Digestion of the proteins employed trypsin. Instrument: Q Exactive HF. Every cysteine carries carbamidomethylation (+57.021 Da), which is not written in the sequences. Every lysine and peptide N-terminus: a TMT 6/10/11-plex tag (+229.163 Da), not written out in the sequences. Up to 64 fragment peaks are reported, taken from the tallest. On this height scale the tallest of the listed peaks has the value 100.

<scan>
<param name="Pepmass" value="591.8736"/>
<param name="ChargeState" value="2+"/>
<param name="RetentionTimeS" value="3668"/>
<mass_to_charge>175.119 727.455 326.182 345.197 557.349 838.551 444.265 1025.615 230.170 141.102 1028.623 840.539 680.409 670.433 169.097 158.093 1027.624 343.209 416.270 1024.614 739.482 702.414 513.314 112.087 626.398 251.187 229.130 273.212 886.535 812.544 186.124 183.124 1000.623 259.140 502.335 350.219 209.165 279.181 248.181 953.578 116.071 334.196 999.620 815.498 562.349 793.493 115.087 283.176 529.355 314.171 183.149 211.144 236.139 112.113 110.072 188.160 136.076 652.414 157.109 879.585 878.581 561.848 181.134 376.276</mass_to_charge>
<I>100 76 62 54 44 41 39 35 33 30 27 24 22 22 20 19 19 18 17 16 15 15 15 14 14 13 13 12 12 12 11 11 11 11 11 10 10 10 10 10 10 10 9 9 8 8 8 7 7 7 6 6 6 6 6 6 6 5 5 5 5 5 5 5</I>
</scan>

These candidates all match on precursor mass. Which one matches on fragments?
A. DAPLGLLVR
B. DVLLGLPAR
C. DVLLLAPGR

DVLLGLPAR, choice B. Looking at matched b and y ions, we get 3 for A, 12 for B and 9 for C.

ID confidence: 99%
Identified fragments:
mz,ion
112.087,imm R-NH3
141.102,internal-PA-CO
157.109,y1-H2O
158.093,y1-NH3
169.097,internal-PA
175.119,y1
183.149,internal-LP-CO
211.144,internal-LP
229.130,y2-NH3
230.170,tag ion
326.182,y3-NH3
343.209,y3
345.197,b1
416.270,a2
444.265,b2
513.314,y5
529.355,a3
557.349,b3
626.398,y6
670.433,b4
727.455,b5
739.482,y7
812.544,a6
838.551,y8
840.539,b6